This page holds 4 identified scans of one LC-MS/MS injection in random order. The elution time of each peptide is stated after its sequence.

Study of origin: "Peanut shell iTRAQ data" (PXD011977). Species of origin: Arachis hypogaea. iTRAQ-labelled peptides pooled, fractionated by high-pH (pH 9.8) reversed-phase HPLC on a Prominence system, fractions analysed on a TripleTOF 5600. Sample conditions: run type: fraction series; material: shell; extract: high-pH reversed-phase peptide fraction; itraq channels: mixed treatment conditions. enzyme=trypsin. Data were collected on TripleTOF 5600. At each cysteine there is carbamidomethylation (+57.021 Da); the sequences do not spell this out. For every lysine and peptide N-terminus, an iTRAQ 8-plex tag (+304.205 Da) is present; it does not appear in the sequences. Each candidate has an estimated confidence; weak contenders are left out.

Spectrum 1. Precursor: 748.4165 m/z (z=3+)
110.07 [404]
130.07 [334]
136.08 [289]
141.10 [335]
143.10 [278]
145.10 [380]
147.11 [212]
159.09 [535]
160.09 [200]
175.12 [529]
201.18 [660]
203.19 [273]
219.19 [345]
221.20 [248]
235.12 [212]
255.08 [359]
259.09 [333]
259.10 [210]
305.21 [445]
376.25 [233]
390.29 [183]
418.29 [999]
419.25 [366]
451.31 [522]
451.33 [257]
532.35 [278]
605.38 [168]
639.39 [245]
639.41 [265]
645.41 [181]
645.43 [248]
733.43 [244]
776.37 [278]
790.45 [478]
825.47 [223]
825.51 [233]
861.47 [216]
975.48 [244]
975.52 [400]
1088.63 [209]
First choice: IWEQNLSSGVWSTK
Posterior probability: 0.99
Assigned peaks:
110.07 [404] none
130.07 [334] none
136.08 [289] none
141.10 [335] none
143.10 [278] none
145.10 [380] none
147.11 [212] none
159.09 [535] W immonium
160.09 [200] none
175.12 [529] none
201.18 [660] none
203.19 [273] none
219.19 [345] none
221.20 [248] none
235.12 [212] none
255.08 [359] none
259.09 [333] none
259.10 [210] none
305.21 [445] none
376.25 [233] none
390.29 [183] a1
418.29 [999] b1
419.25 [366] none
451.31 [522] none
451.33 [257] y1
532.35 [278] none
605.38 [168] none
639.39 [245] y3
639.41 [265] none
645.41 [181] none
645.43 [248] none
733.43 [244] b3
776.37 [278] none
790.45 [478] none
825.47 [223] y4
825.51 [233] none
861.47 [216] b4
975.48 [244] none
975.52 [400] b5
1088.63 [209] none
RT (min): 34.5

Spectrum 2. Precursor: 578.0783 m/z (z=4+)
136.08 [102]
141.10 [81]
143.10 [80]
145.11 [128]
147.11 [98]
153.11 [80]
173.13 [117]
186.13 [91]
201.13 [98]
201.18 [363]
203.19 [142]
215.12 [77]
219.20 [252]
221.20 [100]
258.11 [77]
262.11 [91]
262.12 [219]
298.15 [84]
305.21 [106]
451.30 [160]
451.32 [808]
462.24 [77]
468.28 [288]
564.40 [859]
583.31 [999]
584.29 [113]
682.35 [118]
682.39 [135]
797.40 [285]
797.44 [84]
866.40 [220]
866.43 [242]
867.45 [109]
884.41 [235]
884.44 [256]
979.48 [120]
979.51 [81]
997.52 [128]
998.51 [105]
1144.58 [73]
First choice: YDVDSIFNVTSSIIK
Posterior probability: 0.99
Assigned peaks:
136.08 [102] Y immonium
141.10 [81] none
143.10 [80] none
145.11 [128] none
147.11 [98] none
153.11 [80] none
173.13 [117] none
186.13 [91] none
201.13 [98] none
201.18 [363] none
203.19 [142] none
215.12 [77] none
219.20 [252] none
221.20 [100] none
258.11 [77] none
262.11 [91] none
262.12 [219] none
298.15 [84] none
305.21 [106] whole tag
451.30 [160] none
451.32 [808] y1
462.24 [77] none
468.28 [288] b1
564.40 [859] y2
583.31 [999] b2
584.29 [113] none
682.35 [118] none
682.39 [135] none
797.40 [285] b4
797.44 [84] none
866.40 [220] none
866.43 [242] b5-H2O
867.45 [109] none
884.41 [235] none
884.44 [256] b5
979.48 [120] none
979.51 [81] b6-H2O
997.52 [128] b6
998.51 [105] none
1144.58 [73] b7
RT (min): 52.2

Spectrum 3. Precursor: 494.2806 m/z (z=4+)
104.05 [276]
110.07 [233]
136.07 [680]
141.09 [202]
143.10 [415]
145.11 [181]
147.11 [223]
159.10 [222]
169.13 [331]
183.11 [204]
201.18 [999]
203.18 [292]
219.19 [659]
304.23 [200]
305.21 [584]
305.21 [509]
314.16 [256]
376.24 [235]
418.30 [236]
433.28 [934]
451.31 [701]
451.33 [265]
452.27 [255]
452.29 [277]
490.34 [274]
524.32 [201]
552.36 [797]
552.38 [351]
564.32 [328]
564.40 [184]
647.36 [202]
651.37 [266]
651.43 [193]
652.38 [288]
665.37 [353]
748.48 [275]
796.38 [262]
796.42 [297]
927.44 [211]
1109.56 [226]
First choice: QMTMMVTVPVTK
Posterior probability: 0.99
Assigned peaks:
104.05 [276] M immonium
110.07 [233] none
136.07 [680] none
141.09 [202] none
143.10 [415] none
145.11 [181] none
147.11 [223] none
159.10 [222] none
169.13 [331] none
183.11 [204] none
201.18 [999] none
203.18 [292] none
219.19 [659] none
304.23 [200] none
305.21 [584] none
305.21 [509] whole tag
314.16 [256] none
376.24 [235] none
418.30 [236] none
433.28 [934] b1
451.31 [701] y1
451.33 [265] none
452.27 [255] none
452.29 [277] none
490.34 [274] none
524.32 [201] none
552.36 [797] y2
552.38 [351] none
564.32 [328] b2
564.40 [184] none
647.36 [202] b3-H2O
651.37 [266] none
651.43 [193] y3
652.38 [288] none
665.37 [353] b3
748.48 [275] y4
796.38 [262] none
796.42 [297] none
927.44 [211] b5
1109.56 [226] b7-H2O
RT (min): 26.0

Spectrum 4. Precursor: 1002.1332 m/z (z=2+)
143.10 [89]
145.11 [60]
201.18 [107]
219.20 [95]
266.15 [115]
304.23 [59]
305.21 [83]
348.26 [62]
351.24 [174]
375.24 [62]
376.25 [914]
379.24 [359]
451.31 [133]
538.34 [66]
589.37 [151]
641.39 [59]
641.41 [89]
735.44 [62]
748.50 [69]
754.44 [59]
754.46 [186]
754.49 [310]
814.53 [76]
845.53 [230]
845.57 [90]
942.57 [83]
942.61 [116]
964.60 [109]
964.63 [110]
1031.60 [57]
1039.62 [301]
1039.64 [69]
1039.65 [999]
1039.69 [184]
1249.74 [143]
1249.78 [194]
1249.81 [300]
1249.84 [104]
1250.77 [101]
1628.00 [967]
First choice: APPAIPLPPPPLSK
Posterior probability: 0.99
Assigned peaks:
143.10 [89] none
145.11 [60] none
201.18 [107] none
219.20 [95] none
266.15 [115] internal PPA
304.23 [59] none
305.21 [83] whole tag
348.26 [62] a1
351.24 [174] none
375.24 [62] none
376.25 [914] b1
379.24 [359] none
451.31 [133] y1
538.34 [66] y2
589.37 [151] none
641.39 [59] b4
641.41 [89] none
735.44 [62] none
748.50 [69] y4
754.44 [59] none
754.46 [186] none
754.49 [310] b5
814.53 [76] none
845.53 [230] y5
845.57 [90] none
942.57 [83] none
942.61 [116] y6
964.60 [109] none
964.63 [110] b7
1031.60 [57] none
1039.62 [301] none
1039.64 [69] y7
1039.65 [999] none
1039.69 [184] none
1249.74 [143] none
1249.78 [194] y9
1249.81 [300] none
1249.84 [104] none
1250.77 [101] none
1628.00 [967] y13
RT (min): 28.0